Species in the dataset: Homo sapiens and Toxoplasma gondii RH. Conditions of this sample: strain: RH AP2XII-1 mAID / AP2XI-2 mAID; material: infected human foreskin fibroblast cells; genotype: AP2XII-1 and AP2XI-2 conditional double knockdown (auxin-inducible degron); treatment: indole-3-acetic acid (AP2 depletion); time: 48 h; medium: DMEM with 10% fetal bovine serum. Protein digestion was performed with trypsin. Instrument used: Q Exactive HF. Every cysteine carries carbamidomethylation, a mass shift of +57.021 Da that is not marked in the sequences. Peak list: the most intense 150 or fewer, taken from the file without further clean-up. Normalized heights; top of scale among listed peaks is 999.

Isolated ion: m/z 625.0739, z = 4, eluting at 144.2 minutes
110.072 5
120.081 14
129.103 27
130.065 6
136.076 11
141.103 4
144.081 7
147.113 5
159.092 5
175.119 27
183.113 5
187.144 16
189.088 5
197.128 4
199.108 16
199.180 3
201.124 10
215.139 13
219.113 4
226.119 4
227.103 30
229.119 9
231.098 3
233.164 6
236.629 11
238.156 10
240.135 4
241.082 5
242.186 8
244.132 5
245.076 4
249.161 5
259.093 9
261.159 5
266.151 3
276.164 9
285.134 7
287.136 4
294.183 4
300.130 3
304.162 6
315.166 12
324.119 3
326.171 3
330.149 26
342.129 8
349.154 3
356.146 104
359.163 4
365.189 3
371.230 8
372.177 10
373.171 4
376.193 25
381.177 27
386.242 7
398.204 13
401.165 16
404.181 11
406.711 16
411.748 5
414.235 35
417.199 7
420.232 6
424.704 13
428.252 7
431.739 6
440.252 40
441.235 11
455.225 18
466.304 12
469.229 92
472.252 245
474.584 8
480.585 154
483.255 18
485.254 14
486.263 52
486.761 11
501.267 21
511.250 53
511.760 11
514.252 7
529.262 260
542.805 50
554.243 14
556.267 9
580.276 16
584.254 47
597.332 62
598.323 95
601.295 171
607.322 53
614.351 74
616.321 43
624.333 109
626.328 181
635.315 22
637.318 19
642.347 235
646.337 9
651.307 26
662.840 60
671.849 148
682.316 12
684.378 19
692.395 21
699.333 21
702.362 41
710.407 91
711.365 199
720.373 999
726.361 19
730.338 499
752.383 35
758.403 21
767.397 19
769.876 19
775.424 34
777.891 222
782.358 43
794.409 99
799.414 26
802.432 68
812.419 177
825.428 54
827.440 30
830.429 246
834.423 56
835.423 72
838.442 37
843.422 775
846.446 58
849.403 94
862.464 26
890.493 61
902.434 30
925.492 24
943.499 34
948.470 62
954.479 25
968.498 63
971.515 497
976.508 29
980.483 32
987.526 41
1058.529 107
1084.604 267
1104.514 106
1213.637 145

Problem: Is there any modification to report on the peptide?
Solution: No, none.

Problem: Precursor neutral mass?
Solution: 2496.266 Da [(m/z − 1.00728) × 4].

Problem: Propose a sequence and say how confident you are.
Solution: KADVDISTLDPEELKIEEPAER (high)

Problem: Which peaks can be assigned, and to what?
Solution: y1 175.119; y2 304.162; y4 472.252; y4++ 236.629; y5 601.295; y6 730.338; y7 843.422; y8 971.515; y8++ 486.263; y9 1084.604; y9++ 542.805; y10 1213.637; y10++ 607.322; y11++ 671.849; y12++ 720.373; y12+++ 480.585; y13++ 777.891; y14++ 834.423; b3 315.166; b4 414.235; b5 529.262; b6 642.347; b7++ 365.189; b8 830.429; b10 1058.529; y2-NH3 287.136; y4-NH3 455.225; y10-H2O++ 598.323; y11-H2O++ 662.840; y14-H2O++ 825.428; y17-NH3++ 976.508; b2-NH3 183.113; b4-NH3++ 199.108; b5-H2O 511.250; b7-H2O 711.365; b8-H2O 812.419; b8-H2O++ 406.711; b9-H2O 925.492; a4 386.242; a5 501.267; a6 614.351; a8 802.432; int. TL-CO 187.144; int. ST 189.088; int. TL-H2O 197.128; int. IS 201.124; int. TL 215.139; int. PE 227.103; int. DI 229.119; int. EE-CO 231.098; int. EE-H2O 241.082; int. LK 242.186; int. EE 259.093; int. DPE-H2O 324.119; int. LDP 326.171; int. DPE 342.129; int. PEE 356.146; int. ELK 371.230; int. EEL 372.177; int. ADVD 401.165; int. DIST 417.199; int. PEEL 469.229; int. PEELKI 710.407; y8++ isotope 486.761

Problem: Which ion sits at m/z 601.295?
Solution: Ion y5 is the peak at m/z 601.295: the last 5 residues (EPAER), charge 1+.

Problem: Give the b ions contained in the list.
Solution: b3, b4, b5, b6, b7, b8 and b10.

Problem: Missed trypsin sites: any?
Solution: Yes: after K1 and K15 (2 in all).

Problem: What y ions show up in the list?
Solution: y1, y2, y4, y5, y6, y7, y8, y9, y10, y11, y12, y13 and y14.